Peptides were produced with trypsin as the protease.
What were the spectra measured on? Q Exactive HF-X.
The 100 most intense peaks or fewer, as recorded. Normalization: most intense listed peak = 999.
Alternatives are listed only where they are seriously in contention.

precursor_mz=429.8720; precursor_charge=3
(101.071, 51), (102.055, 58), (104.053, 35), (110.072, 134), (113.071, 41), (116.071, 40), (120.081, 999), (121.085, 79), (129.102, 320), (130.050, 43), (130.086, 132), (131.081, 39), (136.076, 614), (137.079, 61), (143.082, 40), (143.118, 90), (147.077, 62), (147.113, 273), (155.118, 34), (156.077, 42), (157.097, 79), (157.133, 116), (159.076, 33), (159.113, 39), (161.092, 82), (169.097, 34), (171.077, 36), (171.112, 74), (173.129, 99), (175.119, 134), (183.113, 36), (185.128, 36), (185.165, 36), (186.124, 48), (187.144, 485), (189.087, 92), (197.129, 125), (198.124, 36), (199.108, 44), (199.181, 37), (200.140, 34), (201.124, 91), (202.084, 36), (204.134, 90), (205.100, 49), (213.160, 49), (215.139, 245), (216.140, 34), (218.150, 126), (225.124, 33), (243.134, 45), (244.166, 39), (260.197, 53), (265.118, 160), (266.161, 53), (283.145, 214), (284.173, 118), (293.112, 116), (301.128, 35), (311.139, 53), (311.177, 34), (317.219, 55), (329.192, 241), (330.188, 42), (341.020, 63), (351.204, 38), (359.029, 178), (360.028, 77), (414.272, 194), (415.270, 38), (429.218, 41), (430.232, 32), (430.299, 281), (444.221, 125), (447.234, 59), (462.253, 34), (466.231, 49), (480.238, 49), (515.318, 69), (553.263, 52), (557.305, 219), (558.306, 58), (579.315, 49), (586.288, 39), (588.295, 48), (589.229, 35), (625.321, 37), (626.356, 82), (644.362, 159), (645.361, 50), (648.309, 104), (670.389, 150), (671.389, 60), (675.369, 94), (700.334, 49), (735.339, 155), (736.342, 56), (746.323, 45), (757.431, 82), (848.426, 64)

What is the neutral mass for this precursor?
1286.594 Da. Working: subtract the proton mass 1.00728 from the m/z, then multiply by 3.

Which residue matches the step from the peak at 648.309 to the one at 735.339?
Peak-to-peak difference 87.030; matches serine (S), residue mass 87.032.

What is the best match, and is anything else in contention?
FYELSSNYHK (confidence 99%)

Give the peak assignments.
102.055: immonium E
110.072: immonium H
120.081: immonium F
121.085: immonium F isotope
129.102: y1-H2O
130.086: y1-NH3
136.076: immonium Y
137.079: immonium Y isotope
147.113: y1
266.161: y2-H2O
283.145: a2
284.173: y2
311.139: b2
447.234: y3
553.263: b4
648.309: y5
735.339: y6
736.342: y6 isotope
848.426: y7